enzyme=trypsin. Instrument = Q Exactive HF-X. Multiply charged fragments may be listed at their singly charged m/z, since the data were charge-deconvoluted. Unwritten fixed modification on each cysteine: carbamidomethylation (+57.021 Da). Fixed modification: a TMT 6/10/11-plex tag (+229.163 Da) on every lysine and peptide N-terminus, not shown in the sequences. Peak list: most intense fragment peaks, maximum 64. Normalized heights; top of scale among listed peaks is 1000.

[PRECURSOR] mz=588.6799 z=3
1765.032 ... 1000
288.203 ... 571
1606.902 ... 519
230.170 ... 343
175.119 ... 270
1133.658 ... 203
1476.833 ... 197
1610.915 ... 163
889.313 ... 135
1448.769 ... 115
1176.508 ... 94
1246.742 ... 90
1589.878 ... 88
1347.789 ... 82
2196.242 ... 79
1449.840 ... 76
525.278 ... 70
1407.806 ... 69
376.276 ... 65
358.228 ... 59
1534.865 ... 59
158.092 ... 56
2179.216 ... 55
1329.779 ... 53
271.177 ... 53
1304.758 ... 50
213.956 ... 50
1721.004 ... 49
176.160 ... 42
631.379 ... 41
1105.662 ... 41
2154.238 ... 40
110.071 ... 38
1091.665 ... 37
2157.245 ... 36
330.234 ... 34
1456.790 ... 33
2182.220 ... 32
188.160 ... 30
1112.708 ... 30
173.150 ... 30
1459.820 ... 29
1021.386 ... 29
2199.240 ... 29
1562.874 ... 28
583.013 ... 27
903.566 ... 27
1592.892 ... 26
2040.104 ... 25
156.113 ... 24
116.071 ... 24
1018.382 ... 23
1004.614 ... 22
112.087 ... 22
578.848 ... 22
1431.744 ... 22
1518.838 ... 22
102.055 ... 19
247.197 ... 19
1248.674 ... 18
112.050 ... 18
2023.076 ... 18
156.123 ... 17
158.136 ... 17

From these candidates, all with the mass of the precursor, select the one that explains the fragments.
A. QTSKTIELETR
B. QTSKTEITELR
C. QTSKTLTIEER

It's B: QTSKTEITELR. Counting the matched b and y ions gives 5 for A, 10 for B and 4 for C.

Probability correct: 99%
Peaks accounted for: 102.055 is E immonium, 112.087 is R-NH3 immonium, 158.092 is y1-NH3, 175.119 is y1, 230.170 is tag ion, 271.177 is y2-NH3, 288.203 is y2, 330.234 is a1, 358.228 is b1, 631.379 is y5, 903.566 is b4, 1004.614 is b5, 1105.662 is a6, 1133.658 is b6, 1246.742 is b7, 1329.779 is b8-H2O, 1347.789 is b8, 1476.833 is b9